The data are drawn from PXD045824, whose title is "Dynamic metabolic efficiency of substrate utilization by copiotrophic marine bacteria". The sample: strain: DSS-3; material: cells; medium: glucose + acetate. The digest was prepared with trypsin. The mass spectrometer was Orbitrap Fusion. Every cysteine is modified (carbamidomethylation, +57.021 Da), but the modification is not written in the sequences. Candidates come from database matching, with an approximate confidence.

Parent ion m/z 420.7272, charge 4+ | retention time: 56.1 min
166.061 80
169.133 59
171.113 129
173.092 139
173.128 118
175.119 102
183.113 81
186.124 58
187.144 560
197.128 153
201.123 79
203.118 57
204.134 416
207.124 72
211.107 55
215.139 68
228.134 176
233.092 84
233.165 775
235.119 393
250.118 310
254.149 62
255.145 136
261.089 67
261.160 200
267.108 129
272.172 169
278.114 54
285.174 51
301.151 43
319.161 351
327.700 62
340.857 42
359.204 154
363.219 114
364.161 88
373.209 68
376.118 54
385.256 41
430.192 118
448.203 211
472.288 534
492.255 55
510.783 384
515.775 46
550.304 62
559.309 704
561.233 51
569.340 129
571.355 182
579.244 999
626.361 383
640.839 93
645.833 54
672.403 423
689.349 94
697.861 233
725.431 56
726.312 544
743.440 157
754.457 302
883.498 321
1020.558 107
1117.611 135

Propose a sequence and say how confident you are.
ATINYPHEKGPLSPR
Estimated confidence: 0.99

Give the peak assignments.
173.092 [b2], 175.119 [y1], 228.134 [y4-17^2], 255.145 [y2-17], 272.172 [y2], 285.174 [y5^2], 340.857 [y9^3], 359.204 [y3], 364.161 [internal PHE], 373.209 [y10^3], 472.288 [y4], 492.255 [internal PHEK], 510.783 [y9^2], 550.304 [y10-18^2], 559.309 [y10^2], 569.340 [y5], 626.361 [y6], 640.839 [y11^2], 689.349 [y12-17^2], 697.861 [y12^2], 754.457 [y7], 883.498 [y8], 1020.558 [y9], 1117.611 [y10]
Likely also present: LFMEDGK/2 at m/z 420.20, with 204.134 [y2], 261.160 [b2], 319.161 [y3], 448.203 [y4], 579.244 [y5], 726.312 [y6]